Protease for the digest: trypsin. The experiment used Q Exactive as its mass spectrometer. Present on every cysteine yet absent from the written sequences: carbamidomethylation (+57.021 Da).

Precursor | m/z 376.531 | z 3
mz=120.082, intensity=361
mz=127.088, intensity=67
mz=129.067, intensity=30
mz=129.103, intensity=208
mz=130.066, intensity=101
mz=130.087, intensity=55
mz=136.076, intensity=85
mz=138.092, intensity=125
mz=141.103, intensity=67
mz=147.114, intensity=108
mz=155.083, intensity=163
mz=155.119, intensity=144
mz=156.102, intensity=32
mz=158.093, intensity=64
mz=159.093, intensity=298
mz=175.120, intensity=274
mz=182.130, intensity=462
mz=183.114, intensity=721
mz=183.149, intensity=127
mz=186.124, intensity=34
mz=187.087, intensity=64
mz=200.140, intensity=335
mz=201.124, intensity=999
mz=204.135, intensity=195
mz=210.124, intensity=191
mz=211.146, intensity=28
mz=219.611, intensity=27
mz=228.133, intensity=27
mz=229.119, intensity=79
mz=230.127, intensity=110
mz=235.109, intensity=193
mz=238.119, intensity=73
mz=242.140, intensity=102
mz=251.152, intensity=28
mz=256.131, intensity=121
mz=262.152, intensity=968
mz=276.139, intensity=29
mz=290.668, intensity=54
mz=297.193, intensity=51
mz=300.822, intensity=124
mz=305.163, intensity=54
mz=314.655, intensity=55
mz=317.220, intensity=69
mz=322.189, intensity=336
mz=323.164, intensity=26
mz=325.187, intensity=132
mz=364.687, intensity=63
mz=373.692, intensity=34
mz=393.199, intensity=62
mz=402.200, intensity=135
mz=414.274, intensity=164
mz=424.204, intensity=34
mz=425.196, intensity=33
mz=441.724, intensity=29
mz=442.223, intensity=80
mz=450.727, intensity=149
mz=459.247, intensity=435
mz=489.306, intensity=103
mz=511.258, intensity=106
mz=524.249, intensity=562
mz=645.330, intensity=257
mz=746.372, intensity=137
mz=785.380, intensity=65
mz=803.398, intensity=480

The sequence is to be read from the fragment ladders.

Taking the precursor at m/z 376.531 with its charge of 3+, we get a neutral mass of 1126.571 Da.

Start at 19.018 (water plus a proton) and follow the y series from the C-terminus:
y1 175.120: +156.102 = R
y2 322.189: +147.069 = F
y3 459.247: +137.058 = H
y4 645.330: +186.083 = W
y5 746.372: +101.042 = T
y6 803.398: +57.026 = G
MH+ minus the last y ion: 324.18 = a stretch of undetermined residues

b ladder as read from the N-terminus, with a proton (1.007) as the base:
b2 228.133: +227.126 = a gap that could be A + R, or L/I + N, or Q + V
b3 325.187: +97.054 = P

The steps fix (227.126 Da)PGTWHFR, where a mass stands for residues that they leave open.

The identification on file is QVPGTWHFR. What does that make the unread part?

QV weighs 227.127, for the gap of 227.126.
The peptide's calculated mass is 1126.567 Da.

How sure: 99%
What each peak is: y6 803.398; y3 459.247; imm. F 120.082; y2 322.189; a2 200.140; imm. W 159.093; y1 175.120; y4 645.330; b2-H2O 210.124; y7(2+) 450.727; y5 746.372; y6(2+) 402.200; b3 325.187; y7(3+) 300.822; internal PGT 256.131; y3(2+) 230.127; y3-NH3 442.223; internal PGT-H2O 238.119; y6-H2O 785.380; y1-NH3 158.093; y5-H2O(2+) 364.687; y6-H2O(2+) 393.199; y4-NH3(2+) 314.655; y2-NH3 305.163; a3 297.193; y5(2+) 373.692; internal TWH 425.196; y7-H2O(2+) 441.724; b2 228.133; y4(2+) 323.164